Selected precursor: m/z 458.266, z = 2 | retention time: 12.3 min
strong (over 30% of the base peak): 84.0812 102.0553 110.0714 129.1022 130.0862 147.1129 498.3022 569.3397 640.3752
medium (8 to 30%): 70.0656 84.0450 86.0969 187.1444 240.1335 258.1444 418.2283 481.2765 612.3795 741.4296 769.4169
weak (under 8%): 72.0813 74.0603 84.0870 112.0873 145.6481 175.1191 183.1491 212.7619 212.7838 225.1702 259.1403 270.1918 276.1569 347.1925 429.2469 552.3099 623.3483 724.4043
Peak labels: y1 (147.1129); y2 (276.1569); y3 (347.1925); y4 (418.2283); b2 (270.1918); b4 (498.3022); b5 (569.3397); b6 (640.3752); b7 (769.4169); y1-H2O (129.1022); y1-NH3 (130.0862); y2-H2O (258.1444); b4-NH3 (481.2765); b5-NH3 (552.3099); b6-NH3 (623.3483); a6 (612.3795); immonium E-H2O (84.0450); immonium K-NH3 (84.0812); immonium L/I (86.0969); immonium E (102.0553); immonium R-NH3 (112.0873)
What it could be:
  RIIDAAEK | confident, 99%
Modifications: none; Neutral mass: 914.517 Da; Order taken from the database: R1-I2, I3-D4

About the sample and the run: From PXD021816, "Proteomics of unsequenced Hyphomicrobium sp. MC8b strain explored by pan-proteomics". Biological source: Hyphomicrobium sp. MC8b. Cell pellets lysed in LDS buffer with bead beating; short SDS-PAGE, single gel band in-gel trypsin digestion; nanoLC C18 90-min gradient on Q Exactive HF, Top20 data-dependent HCD, label-free quantification. Conditions of this sample: strain: MC8b; material: cells; medium: mineral minimal medium; time: exponential phase; genome: PRJEB40967. Digestion was done with trypsin. For these measurements the instrument was Q Exactive HF.